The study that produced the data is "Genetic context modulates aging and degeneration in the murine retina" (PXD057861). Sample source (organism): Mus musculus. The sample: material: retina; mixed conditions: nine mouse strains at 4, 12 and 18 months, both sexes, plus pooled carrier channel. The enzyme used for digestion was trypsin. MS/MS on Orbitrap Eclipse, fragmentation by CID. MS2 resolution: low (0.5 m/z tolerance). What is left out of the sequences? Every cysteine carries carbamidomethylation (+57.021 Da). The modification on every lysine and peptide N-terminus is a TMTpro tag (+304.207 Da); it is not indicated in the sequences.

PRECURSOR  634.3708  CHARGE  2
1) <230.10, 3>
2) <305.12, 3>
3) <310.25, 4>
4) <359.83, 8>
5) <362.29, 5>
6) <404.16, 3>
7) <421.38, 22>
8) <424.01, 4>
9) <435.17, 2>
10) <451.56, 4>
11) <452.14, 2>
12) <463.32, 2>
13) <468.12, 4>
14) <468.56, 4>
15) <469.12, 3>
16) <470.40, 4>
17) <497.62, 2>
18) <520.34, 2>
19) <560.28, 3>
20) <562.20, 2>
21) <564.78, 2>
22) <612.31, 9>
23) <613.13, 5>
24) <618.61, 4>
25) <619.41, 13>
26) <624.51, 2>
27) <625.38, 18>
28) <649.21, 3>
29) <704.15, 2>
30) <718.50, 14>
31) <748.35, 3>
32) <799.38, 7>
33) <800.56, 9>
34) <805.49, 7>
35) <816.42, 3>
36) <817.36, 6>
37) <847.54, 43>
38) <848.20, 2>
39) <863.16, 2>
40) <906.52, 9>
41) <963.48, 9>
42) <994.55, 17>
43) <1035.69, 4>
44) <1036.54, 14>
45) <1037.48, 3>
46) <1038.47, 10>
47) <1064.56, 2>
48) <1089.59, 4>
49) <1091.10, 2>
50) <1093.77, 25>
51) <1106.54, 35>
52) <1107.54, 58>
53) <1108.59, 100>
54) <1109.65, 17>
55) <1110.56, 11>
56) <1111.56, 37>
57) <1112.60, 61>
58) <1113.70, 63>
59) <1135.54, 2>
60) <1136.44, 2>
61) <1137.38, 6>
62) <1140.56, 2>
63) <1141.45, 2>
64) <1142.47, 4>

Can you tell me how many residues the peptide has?
Length: 9 residues.

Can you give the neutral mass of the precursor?
Using (m/z − 1.00728) × 2, the mass is 1266.727 Da.

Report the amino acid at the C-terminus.
Arginine, i.e. R.

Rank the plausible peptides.
GTGVVEFVR (confident, 99%)

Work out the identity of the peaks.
{"b1": 362.29, "y3": 421.38, "b2": 463.32, "b3": 520.34, "b4": 619.41, "parent-18^2": 625.38, "b5": 718.50, "y7": 805.49, "b6": 847.54, "y8": 906.52, "b7": 994.55, "b8": 1093.77}

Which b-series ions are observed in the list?
b1, b2, b3, b4, b5, b6, b7 and b8.